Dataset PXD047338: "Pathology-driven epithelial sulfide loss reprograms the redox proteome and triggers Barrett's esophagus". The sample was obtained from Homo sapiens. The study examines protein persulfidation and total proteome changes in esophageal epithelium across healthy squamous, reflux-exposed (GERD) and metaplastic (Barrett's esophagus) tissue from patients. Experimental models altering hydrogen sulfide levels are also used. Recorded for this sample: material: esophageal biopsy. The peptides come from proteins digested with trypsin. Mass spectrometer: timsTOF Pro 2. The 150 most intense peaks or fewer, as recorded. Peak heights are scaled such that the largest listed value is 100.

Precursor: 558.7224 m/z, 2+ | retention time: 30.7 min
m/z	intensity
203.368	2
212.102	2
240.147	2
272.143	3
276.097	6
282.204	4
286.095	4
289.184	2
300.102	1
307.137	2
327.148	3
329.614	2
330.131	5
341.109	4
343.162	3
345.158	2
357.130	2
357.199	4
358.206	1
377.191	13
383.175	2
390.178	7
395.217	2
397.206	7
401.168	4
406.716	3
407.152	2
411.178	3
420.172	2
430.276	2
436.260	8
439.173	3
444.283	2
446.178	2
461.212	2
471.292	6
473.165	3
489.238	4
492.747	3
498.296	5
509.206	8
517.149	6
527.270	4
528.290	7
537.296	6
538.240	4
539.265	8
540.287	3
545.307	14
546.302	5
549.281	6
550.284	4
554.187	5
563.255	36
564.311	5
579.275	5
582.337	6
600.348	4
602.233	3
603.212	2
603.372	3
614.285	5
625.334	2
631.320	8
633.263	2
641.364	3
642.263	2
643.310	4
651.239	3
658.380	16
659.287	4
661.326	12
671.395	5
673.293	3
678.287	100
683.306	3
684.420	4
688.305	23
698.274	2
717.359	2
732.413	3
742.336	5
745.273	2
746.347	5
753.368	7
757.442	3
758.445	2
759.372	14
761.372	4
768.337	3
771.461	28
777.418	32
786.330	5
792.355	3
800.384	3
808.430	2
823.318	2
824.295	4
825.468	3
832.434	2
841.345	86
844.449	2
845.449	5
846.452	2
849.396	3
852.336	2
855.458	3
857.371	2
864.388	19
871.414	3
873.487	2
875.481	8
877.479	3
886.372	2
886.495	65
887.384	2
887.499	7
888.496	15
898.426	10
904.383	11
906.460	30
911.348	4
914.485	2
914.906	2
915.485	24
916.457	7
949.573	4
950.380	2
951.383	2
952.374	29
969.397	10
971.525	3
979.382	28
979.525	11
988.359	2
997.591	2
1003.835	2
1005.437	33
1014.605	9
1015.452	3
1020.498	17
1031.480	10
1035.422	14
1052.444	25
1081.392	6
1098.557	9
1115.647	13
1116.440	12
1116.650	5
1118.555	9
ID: M(ox)QYDWSDR - very likely, 95%
Mass error: -3.5 ppm | Explained intensity: 24% | Bond coverage: 4 of 7 | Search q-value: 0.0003 | Source protein: Periplakin (PPL, O60437) | Observed mass: 1115.430 Da
Assigned peaks:
- 212.10: b2-CH4SO
- 276.10: b2
- 407.15: QYD internal
- 439.17: b3
- 554.19: b4
- 563.26: y4
- 678.29: y5
- 823.32: y6-H2O
- 841.35: y6
- 952.37: y7-NH3
- 969.40: y7
- 1116.44: precursor